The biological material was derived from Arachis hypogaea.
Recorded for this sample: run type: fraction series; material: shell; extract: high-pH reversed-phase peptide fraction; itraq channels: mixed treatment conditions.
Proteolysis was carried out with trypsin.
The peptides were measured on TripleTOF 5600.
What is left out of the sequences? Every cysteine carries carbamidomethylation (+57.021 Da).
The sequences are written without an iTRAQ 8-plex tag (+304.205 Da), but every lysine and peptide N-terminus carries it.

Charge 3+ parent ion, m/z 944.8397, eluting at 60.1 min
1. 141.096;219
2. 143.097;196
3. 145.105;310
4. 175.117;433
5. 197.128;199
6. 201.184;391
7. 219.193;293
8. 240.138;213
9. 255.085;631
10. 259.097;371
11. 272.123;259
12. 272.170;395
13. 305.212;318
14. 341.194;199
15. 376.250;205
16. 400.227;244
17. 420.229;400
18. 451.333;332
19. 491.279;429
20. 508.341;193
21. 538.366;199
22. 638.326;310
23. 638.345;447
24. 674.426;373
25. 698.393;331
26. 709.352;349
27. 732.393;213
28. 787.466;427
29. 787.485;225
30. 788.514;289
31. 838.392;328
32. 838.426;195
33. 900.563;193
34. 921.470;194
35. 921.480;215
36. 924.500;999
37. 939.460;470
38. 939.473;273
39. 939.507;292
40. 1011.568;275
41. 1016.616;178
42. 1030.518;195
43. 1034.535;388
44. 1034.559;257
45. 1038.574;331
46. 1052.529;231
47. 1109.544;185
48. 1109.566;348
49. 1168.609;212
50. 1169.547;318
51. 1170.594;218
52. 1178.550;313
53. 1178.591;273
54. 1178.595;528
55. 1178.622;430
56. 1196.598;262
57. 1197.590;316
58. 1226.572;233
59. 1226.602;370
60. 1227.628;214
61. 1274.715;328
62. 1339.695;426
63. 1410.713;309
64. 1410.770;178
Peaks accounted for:
* 175.117 = y_1
* 272.170 = y_2
* 305.212 = intact tag
* 341.194 = y_6-NH3^2
* 400.227 = y_3
* 491.279 = b_2
* 638.345 = b_3
* 698.393 = y_6
* 838.426 = b_5
* 921.470 = b_6-H2O
* 924.500 = y_8
* 939.473 = b_6
* 1034.535 = b_7-H2O
* 1109.566 = b_8
* 1168.609 = a_9
* 1178.595 = b_9-H2O
* 1196.598 = b_9
* 1226.602 = y_11
* 1339.695 = y_12
* 1410.713 = y_13
Top hit: DAFAETLGSLLALGMNPEAQVQPR
P(correct): 0.98
Mods: only the fixed ones
Formula: C117[13C]7H202N33[15N]O39S
Precursor error: +6.3 ppm
Intensity explained: 37%
Backbone bonds with an ion: 14 of 23
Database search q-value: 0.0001
Organism: Arachis hypogaea
Order taken from the database: D1-A2, A4-E5, L7-G8, G14-N16, P17-E18, A19-V21